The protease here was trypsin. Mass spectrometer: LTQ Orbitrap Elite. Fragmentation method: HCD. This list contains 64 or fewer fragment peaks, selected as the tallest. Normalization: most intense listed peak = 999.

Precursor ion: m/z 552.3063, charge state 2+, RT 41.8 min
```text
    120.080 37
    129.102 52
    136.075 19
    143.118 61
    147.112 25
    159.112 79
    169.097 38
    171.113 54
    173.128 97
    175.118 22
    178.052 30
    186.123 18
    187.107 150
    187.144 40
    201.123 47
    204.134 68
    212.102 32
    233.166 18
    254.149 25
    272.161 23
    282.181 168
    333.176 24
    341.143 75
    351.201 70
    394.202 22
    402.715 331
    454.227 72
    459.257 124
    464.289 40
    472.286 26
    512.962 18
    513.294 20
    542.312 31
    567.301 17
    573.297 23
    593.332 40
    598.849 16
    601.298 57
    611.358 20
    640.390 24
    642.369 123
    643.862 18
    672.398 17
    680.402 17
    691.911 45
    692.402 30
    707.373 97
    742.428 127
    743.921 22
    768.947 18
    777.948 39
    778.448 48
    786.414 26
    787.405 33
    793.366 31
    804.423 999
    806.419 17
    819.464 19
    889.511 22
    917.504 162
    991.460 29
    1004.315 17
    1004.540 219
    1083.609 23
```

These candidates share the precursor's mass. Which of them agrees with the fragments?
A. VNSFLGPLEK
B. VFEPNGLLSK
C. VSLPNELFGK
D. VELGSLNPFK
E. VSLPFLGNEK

Answer: C, VSLPNELFGK. Matches (b and y ions) = 3 for A, 2 for B, 12 for C, 2 for D and 8 for E.

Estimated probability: 99%
Annotation:
immonium F	120.08
y1-H2O	129.10
y1	147.11
a2	159.11
b2-H2O	169.10
int SL-CO	173.13
y2-H2O	186.12
b2	187.11
int SL	201.12
y2	204.13
int PN	212.10
b3-H2O	282.18
int PNE	341.14
y3	351.20
y7-NH3^2	394.20
y7^2	402.72
int LPNE	454.23
y8^2	459.26
y4	464.29
y5	593.33
int PNELF	601.30
y6	707.37
y7-H2O	786.41
y7-NH3	787.41
y7	804.42
y8	917.50
y9	1004.54